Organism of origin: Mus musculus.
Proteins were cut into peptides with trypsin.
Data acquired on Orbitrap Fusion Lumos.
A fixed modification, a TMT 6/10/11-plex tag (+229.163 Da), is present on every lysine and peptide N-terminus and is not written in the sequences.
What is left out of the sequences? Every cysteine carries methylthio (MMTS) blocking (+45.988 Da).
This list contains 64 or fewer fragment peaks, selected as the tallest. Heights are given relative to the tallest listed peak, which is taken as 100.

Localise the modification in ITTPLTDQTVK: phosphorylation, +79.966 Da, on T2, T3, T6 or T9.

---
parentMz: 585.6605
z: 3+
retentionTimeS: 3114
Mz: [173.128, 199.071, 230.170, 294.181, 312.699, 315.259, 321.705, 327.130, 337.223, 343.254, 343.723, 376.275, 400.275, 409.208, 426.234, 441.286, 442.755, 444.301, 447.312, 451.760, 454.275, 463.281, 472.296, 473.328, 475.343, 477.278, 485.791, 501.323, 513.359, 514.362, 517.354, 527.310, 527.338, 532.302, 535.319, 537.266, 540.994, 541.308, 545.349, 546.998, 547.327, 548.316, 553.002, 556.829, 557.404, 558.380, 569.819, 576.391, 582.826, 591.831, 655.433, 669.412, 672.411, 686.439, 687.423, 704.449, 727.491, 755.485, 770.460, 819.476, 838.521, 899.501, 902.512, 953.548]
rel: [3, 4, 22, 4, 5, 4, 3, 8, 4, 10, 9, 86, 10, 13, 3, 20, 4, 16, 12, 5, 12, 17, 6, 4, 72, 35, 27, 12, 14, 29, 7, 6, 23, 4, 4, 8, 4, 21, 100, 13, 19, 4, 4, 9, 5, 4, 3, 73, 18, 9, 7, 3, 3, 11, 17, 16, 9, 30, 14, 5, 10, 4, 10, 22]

site: T6 | peptide: ITTPLT(ph)DQTVK. b3 at 545.349 and b5 at 755.485 can be matched with the modification on T6, but not with it on T3. The modification must be on T6, not on T9, to fit y3 at 576.391, y4 at 704.449 and y5 at 819.476. The signal assigned to b2 at 444.301, b3 at 545.349 and b5 at 755.485 is compatible with T6 and not with T2.

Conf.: 0.99
Interpreted peaks:
cleaved tag 230.170
a1 315.259
b1 343.254
y4-H2O++ 343.723
y1 376.275
b2 444.301
y6-H3PO4++ 451.760
y2 475.343
a3 517.354
b3-H2O 527.338
b3 545.349
precursor-H3PO4+++ 553.002
y8-H3PO4++ 556.829
y3-H2O 558.380
y3 576.391
y4-H2O 686.439
y4-NH3 687.423
y4 704.449
a5 727.491
b5 755.485
y5 819.476
b6-H3PO4 838.521
y6-H3PO4 902.512
b7-H3PO4 953.548